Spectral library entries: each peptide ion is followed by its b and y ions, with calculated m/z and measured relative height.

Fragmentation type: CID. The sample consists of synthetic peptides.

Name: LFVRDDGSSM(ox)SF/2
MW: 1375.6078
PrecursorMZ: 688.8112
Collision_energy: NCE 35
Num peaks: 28
253.118 30 y2
261.160 18 b2
360.228 6 b3
400.154 16 y3
402.206 1 b7 2+
445.722 1 b8 2+
487.186 27 y4
489.238 3 b9 2+
509.201 1 y9 2+
516.329 30 b4
558.735 11 y10 2+
562.756 36 b10 2+
574.218 25 y5
606.272 100 b11 2+
631.239 40 y6
631.356 40 b5
632.269 17 y11 2+
746.266 54 y7
746.383 54 b6
803.405 38 b7
861.293 14 y8
890.437 81 b8
977.469 47 b9
1017.394 28 y9
1116.463 36 y10
1124.504 90 b10
1211.536 8 b11
1263.531 1 y11

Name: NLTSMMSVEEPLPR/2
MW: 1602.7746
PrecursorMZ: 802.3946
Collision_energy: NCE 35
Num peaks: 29
228.134 2 b2
272.172 17 y2
329.182 4 b3
385.256 3 y3
416.214 3 b4
420.235 1 y7 2+
482.309 100 y4
529.271 13 y9 2+
547.254 8 b5
594.791 2 y10 2+
611.351 78 y5
638.307 1 y11 2+
678.295 20 b6
688.831 18 y12 2+
740.394 95 y6
745.373 8 y13 2+
765.327 10 b7
839.462 34 y7
864.395 20 b8
926.494 68 y8
993.438 38 b9
1057.535 50 y9
1122.481 50 b10
1188.575 20 y10
1219.533 1 b11
1275.607 29 y11
1332.617 32 b12
1376.655 23 y12
1429.670 2 b13

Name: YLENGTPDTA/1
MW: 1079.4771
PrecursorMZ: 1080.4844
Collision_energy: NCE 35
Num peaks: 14
306.130 1 y3
403.182 48 y4
406.197 5 b3
504.230 15 y5
520.240 8 b4
561.251 6 y6
577.262 4 b5
675.294 24 y7
678.309 100 b6
775.362 2 b7
804.337 27 y8
890.389 29 b8
917.421 2 y9
991.437 40 b9

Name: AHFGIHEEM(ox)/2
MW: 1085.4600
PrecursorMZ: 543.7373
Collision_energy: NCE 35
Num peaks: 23
166.053 7 y1
207.100 1 b4 2+
209.103 55 b2
281.102 1 y4 2+
295.096 4 y2
332.172 2 b6 2+
356.172 31 b3
366.155 1 y6 2+
396.693 5 b7 2+
413.193 3 b4
424.138 3 y3
439.689 1 y7 2+
461.214 33 b8 2+
508.219 33 y8 2+
526.277 90 b5
561.197 20 y4
663.336 20 b6
674.281 3 y5
731.303 43 y6
792.379 15 b7
878.371 100 y7
921.421 18 b8
1015.430 1 y8

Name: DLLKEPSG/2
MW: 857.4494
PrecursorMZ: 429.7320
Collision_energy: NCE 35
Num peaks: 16
163.071 1 y2
229.118 45 b2
260.124 3 y3
315.676 2 y6 2+
342.202 18 b3
348.700 1 b6 2+
372.219 2 y7 2+
389.167 3 y4
392.216 12 b7 2+
470.297 1 b4
517.262 41 y5
599.340 3 b5
630.346 100 y6
696.393 1 b6
743.430 1 y7
783.425 1 b7

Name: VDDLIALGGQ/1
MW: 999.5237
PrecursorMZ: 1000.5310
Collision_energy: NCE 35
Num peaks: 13
330.130 2 b3
374.203 2 y4
443.214 3 b4
445.241 21 y5
556.298 11 b5
558.325 5 y6
627.335 45 b6
671.409 1 y7
740.419 100 b7
786.436 1 y8
797.440 47 b8
854.462 53 b9
901.463 1 y9

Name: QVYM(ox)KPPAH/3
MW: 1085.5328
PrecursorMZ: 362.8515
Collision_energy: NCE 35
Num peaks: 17
156.077 29 y1
211.113 40 y4 2+
227.114 2 y2
228.134 9 b2
275.161 33 y5 2+
324.167 27 y3
333.668 11 b5 2+
348.679 74 y6 2+
391.198 1 b3
421.219 37 y4
430.210 100 y7 2+
430.720 75 b7 2+
466.239 29 b8 2+
538.233 1 b4
549.314 4 y5
666.328 2 b5
763.381 1 b6

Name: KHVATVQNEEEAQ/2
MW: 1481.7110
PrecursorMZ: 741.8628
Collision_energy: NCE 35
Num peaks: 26
218.114 1 y2
266.161 2 b2
347.156 4 y3
365.230 4 b3
436.267 5 b4
476.199 1 y4
504.267 2 b9 2+
537.314 5 b5
605.241 2 y5
633.310 23 b11 2+
636.383 21 b6
668.828 100 b12 2+
677.815 5 y12 2+
719.284 13 y6
764.441 11 b7
847.343 15 y7
878.484 6 b8
946.411 5 y8
1007.527 7 b9
1047.459 6 y9
1118.496 7 y10
1136.569 10 b10
1217.564 4 y11
1265.612 18 b11
1336.649 18 b12
1354.623 1 y12

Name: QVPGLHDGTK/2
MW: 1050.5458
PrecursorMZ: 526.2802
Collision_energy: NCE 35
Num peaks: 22
248.160 1 y2
305.182 1 y3
325.187 1 b3
335.680 1 y6 2+
364.190 1 y7 2+
374.193 1 b7 2+
382.208 1 b4
402.704 1 b8 2+
412.717 100 y8 2+
420.209 1 y4
453.227 1 b9 2+
462.251 4 y9 2+
495.293 1 b5
557.268 1 y5
632.352 1 b6
670.352 1 y6
727.373 1 y7
747.378 1 b7
804.400 1 b8
824.426 14 y8
905.448 1 b9
923.495 1 y9